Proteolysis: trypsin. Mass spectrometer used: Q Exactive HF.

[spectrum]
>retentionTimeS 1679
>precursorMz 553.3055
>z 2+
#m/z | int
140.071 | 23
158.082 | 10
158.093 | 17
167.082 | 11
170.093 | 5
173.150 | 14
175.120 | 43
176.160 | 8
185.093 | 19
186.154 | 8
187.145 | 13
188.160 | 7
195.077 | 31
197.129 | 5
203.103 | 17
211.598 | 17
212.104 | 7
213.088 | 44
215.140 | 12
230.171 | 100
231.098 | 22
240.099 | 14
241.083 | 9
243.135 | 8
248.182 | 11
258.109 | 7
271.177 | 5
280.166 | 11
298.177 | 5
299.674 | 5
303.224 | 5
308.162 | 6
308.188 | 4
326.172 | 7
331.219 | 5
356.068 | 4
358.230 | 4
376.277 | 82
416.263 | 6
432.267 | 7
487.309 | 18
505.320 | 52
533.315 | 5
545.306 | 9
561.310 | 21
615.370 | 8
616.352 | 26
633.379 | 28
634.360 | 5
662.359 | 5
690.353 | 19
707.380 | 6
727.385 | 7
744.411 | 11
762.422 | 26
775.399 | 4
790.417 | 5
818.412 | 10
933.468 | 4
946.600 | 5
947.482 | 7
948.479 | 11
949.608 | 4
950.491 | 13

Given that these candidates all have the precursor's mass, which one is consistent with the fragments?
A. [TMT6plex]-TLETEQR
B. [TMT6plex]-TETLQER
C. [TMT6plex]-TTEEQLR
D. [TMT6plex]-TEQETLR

Choice C, [TMT6plex]-TTEEQLR. Number of matched b and y ions: 3 for A, 5 for B, 9 for C and 4 for D.

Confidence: 0.99
Fragment assignments: 175.120: y1, 416.263: y3, 545.306: y4, 775.399: y6, 331.219: b1, 432.267: b2, 561.310: b3, 690.353: b4, 818.412: b5, 158.093: y1-NH3, 271.177: y2-NH3, 303.224: a1, 533.315: a3, 662.359: a4, 790.417: a5, 230.171: cleaved tag